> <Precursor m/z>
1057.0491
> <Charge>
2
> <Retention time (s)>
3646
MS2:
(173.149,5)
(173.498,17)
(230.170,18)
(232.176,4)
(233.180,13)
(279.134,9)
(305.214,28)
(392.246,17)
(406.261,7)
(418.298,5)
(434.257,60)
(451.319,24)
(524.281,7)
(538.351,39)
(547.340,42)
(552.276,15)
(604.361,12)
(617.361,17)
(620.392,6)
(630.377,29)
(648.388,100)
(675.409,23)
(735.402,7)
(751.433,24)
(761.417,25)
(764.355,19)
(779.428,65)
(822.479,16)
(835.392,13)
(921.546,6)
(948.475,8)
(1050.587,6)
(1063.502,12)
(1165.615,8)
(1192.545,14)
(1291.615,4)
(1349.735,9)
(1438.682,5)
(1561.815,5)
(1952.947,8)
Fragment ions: 451.319 (y1 +K[TMTpro]); 538.351 (y2 +S); 675.409 (y3 +H); 822.479 (y4 +F); 921.546 (y5 +V); 1050.587 (y6 +E); 1165.615 (y7 +D); 1349.735 (y9 +AI); 1561.815 (y11 +PD); 392.246 (b1 +[TMTpro]-S); 552.276 (b2 +C[Carbamidomethyl]); 764.355 (b4 +PD); 835.392 (b5 +A); 948.475 (b6 +I); 1063.502 (b7 +D); 1192.545 (b8 +E); 1291.615 (b9 +V); 1438.682 (b10 +F); 524.281 (a2); 305.214 (cleaved tag)
Suggested sequence: [TMTpro]-SC[Carbamidomethyl]PDAIDEVFHSK[TMTpro] (high, 99%)
PTMs: a TMTpro tag on the N-terminus, carbamidomethylation on C2 and a TMTpro tag on K13
Formula: C80[13C]14H147N19[15N]4O29S
Matched intensity: 37%
Backbone bonds with an ion: 11 of 12
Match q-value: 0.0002
Residues whose order the peaks leave open: P3-D4

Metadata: Taxon: Rattus norvegicus. Cleavage enzyme: trypsin. Acquired on Orbitrap Fusion with HCD.